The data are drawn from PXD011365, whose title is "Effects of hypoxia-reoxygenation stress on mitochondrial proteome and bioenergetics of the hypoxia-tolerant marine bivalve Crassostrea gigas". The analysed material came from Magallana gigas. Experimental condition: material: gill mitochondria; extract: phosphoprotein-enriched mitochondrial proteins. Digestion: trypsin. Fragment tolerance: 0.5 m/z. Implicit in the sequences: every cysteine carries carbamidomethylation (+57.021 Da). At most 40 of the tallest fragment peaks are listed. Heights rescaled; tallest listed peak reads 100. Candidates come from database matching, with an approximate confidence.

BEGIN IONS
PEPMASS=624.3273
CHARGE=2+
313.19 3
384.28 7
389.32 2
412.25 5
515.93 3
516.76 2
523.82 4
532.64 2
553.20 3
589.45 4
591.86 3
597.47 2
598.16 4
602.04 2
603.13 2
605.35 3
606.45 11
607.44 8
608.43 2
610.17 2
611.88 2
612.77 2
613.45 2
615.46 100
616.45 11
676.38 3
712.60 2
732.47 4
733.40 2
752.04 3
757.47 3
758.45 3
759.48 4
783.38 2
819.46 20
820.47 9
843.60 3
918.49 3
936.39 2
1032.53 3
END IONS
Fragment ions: 389.32 -> y3; 732.47 -> y6; 819.46 -> y7; 918.49 -> y8; 1032.53 -> y9; 313.19 -> b3-NH3; 412.25 -> b4-NH3; 615.46 -> prec-H2O^2+; 733.40 -> y6 isotope; 820.47 -> y7 isotope
Top candidate: QSNVSTEILEK
Match confidence: secure, 99%
Lower-ranked matches: nothing close
PTMs: none; Elemental formula: C52H90N14O21; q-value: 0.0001; Precursor neutral mass: 1246.640 Da